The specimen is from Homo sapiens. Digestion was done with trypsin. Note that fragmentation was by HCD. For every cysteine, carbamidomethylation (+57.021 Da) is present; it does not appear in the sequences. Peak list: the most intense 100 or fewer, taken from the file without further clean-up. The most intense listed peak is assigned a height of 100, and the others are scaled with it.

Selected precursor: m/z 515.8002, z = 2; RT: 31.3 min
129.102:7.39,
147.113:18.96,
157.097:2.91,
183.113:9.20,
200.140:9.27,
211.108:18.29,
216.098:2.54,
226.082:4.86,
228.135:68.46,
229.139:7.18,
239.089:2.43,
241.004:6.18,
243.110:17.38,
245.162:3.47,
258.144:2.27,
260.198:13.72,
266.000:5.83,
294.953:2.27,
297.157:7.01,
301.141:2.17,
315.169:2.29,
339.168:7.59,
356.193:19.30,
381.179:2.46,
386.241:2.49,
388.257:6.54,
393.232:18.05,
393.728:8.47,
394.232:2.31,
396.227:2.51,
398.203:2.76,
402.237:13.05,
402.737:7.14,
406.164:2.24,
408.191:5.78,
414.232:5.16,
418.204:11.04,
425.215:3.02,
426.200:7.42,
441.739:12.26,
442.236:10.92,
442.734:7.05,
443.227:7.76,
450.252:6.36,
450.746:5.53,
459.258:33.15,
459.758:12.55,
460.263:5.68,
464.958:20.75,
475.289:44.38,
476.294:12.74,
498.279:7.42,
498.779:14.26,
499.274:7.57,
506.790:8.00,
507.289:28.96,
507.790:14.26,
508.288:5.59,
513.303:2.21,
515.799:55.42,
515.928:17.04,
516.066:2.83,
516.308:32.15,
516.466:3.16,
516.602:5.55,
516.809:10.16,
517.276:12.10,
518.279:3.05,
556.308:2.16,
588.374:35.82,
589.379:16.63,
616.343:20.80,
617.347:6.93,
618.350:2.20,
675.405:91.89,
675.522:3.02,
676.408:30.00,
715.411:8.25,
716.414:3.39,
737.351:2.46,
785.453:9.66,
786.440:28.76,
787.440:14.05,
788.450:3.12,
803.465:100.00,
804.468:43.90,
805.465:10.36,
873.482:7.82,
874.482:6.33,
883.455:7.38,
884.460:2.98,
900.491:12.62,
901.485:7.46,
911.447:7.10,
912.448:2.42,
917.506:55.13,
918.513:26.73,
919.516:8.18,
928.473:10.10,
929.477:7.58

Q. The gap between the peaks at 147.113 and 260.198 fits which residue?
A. The residue matching the gap of 113.085 is leucine or isoleucine (L/I), residue mass 113.084.

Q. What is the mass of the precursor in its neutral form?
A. It comes to 1029.586 Da, via (m/z − 1.00728) × 2.

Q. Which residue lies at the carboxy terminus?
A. K = lysine.

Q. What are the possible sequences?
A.
1) INQSLSQLK | 99%

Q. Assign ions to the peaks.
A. 803.465 y_7; 675.405 y_6; 228.135 b_2; 515.799 precursor 2+; 917.506 y_8; 475.289 y_4; 804.468 y_7 isotope; 588.374 y_5; 459.258 y_8 2+; 676.408 y_6 isotope; 507.289 precursor-NH3 2+; 786.440 y_7-NH3; 918.513 y_8 isotope; 356.193 b_3; 147.113 y_1; 211.108 b_2-NH3; 393.232 y_7-H2O 2+; 243.110 int. NQ; 589.379 y_5 isotope; 507.790 precursor-NH3 2+ isotope; 787.440 y_7-NH3 isotope; 260.198 y_2; 402.237 y_7 2+; 476.294 y_4 isotope; 459.758 y_8 2+ isotope; 805.465 y_7 2nd isotope; 785.453 y_7-H2O; 200.140 a_2; 919.516 y_8 2nd isotope; 506.790 precursor-H2O 2+; 443.227 b_4; 339.168 b_3-NH3; 426.200 b_4-NH3; 129.102 y_1-H2O; 229.139 b_2 isotope; 402.737 y_7 2+ isotope; 388.257 y_3; 450.252 y_8-H2O 2+; 460.263 y_8 2+ 2nd isotope; 508.288 precursor-NH3 2+ 2nd isotope; 450.746 y_8-NH3 2+; 788.450 y_7-NH3 2nd isotope; 425.215 b_4-H2O; 216.098 int. QS; 556.308 b_5

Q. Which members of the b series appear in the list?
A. b2, b3, b4 and b5.